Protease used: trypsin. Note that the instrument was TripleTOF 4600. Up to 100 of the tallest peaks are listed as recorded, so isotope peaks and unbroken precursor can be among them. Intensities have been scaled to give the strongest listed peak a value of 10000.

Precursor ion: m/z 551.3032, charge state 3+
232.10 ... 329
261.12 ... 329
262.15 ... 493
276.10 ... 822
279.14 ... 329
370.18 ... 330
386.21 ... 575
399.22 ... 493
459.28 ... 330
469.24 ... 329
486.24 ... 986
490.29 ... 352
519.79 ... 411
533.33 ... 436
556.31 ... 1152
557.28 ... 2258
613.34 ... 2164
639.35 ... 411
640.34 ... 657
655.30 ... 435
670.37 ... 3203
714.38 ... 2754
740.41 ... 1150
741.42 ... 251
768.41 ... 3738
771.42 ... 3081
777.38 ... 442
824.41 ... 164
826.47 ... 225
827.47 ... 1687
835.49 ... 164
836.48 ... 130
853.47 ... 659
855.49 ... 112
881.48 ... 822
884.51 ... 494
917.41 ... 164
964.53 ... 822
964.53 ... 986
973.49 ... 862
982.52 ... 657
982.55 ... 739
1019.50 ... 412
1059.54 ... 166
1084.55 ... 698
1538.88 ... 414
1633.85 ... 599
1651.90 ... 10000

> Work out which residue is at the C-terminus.
It is arginine (R).

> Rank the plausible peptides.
{"IERPGSQITLASHSR": "99%"}

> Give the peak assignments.
1651.90 is prec, 768.41 is b7, 670.37 is y6, 771.42 is y7, 557.28 is y5, 740.41 is a7, 486.24 is y4, 964.53 is b9-H2O, 881.48 is b8, 640.34 is b6, 982.52 is b9, 386.21 is y7^2+, 884.51 is y8, 262.15 is y2, 279.14 is y5^2+